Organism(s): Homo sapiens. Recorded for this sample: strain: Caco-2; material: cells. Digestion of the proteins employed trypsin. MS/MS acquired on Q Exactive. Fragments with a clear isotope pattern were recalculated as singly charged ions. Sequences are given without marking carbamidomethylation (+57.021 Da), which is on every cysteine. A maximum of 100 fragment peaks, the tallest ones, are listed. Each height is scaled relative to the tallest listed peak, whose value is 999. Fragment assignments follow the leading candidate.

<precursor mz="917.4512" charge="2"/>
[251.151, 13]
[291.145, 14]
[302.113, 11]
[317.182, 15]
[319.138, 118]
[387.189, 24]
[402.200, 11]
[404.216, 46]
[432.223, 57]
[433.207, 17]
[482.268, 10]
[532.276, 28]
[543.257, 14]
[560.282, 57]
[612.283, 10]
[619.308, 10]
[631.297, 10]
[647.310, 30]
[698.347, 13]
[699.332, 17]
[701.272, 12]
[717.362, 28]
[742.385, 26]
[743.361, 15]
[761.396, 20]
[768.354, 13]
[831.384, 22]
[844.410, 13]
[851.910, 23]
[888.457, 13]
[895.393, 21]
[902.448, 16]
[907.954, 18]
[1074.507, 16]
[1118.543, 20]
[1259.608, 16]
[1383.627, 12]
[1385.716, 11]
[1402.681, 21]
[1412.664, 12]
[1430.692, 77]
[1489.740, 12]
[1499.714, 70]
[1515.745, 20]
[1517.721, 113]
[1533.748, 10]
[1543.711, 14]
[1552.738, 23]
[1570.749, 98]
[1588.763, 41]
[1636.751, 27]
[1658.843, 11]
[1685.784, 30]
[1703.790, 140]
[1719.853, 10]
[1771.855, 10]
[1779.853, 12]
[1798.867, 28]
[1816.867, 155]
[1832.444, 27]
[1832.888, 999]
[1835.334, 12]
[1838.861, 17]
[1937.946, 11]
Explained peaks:
mz,ion
317.182,y3
404.216,y4
532.276,y5
619.308,y6
831.384,y8
1074.507,y10
1402.681,y13
1515.745,y14
1719.853,y16
319.138,b3
432.223,b4
560.282,b5
647.310,b6
1118.543,b10
1430.692,b13
1517.721,b14
1588.763,b15
851.910,b16^2
387.189,y4-NH3
698.347,y7-H2O
699.332,y7-NH3
302.113,b3-NH3
543.257,b5-NH3
742.385,b7-H2O
743.361,b7-NH3
1412.664,b13-H2O
1499.714,b14-H2O
1570.749,b15-H2O
1685.784,b16-NH3
291.145,a3
Best hit: NGFIQSLKDDPSQSANL
Estimated confidence: 0.99
Modified residues: none; Molecular formula: C78H124N22O29; Calculated mass: 1832.8905 Da; Matched intensity: 38%; Bond coverage: 14 of 16; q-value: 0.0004; Protein's organism: Staphylococcus aureus; Measured neutral mass: 1832.888 Da; Peptide ends: one end was not made by the enzyme; Order taken from the database: G2-F3, K8-D9